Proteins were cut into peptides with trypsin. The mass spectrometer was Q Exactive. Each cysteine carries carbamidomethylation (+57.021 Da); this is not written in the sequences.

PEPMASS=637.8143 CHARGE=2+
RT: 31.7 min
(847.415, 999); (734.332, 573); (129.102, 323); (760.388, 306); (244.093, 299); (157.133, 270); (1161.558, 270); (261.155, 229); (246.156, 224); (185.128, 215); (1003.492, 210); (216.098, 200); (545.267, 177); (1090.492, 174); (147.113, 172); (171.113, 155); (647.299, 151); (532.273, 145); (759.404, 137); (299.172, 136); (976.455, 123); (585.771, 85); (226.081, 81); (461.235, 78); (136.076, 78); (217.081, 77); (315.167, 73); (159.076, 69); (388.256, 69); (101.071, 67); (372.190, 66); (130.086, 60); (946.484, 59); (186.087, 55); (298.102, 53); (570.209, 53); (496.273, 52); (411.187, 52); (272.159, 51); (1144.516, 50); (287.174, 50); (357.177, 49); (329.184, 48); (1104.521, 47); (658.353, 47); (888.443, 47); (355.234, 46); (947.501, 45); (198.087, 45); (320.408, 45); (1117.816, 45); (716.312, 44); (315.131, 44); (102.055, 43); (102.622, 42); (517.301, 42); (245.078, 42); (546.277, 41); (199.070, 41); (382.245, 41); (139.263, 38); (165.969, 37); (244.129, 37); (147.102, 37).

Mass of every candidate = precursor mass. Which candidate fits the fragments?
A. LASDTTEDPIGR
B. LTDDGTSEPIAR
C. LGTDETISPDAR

C: LGTDETISPDAR. Matched b and y ions stand at 5 for A, 2 for B and 9 for C.

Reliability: 0.99
Explained peaks:
mz,ion
246.156,y2
545.267,y5
658.353,y6
759.404,y7
888.443,y8
1104.521,y10
1161.558,y11
171.113,b2
272.159,b3
1144.516,y11-NH3
102.055,imm E